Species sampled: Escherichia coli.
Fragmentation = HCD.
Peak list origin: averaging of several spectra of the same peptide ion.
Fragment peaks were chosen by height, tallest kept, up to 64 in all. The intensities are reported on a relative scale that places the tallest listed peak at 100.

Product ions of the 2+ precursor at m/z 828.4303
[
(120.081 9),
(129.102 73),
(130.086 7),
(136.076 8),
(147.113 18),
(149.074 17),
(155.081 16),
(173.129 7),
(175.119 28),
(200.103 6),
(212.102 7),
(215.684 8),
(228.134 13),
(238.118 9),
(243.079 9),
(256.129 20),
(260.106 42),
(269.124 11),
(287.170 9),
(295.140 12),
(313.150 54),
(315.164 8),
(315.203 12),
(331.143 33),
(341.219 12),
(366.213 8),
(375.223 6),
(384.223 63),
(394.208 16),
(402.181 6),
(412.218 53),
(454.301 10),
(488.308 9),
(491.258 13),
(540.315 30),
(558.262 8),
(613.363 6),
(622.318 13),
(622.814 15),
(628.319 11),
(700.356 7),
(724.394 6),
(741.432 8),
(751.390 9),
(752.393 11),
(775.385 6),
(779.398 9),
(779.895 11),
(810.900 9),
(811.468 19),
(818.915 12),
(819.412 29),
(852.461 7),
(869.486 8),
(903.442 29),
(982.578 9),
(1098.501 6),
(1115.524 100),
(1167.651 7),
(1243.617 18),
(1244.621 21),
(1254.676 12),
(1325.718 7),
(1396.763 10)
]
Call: MQAASGQLQQSHLL[Oxidation]K
Estimated confidence: confident
Modified residues: oxidation on L14 | Elemental formula: C69H118N22O23S | Matched intensity: 25%
Fragment assignments:
147.11 y1
613.36 y5
741.43 y6
869.49 y7
982.58 y8
1167.65 y10
1254.68 y11
1325.72 y12
1396.76 y13
260.11 b2
331.14 b3
402.18 b4
129.10 y1-H2O
130.09 y1-NH3
724.39 y6-NH3
852.46 y7-NH3
243.08 b2-NH3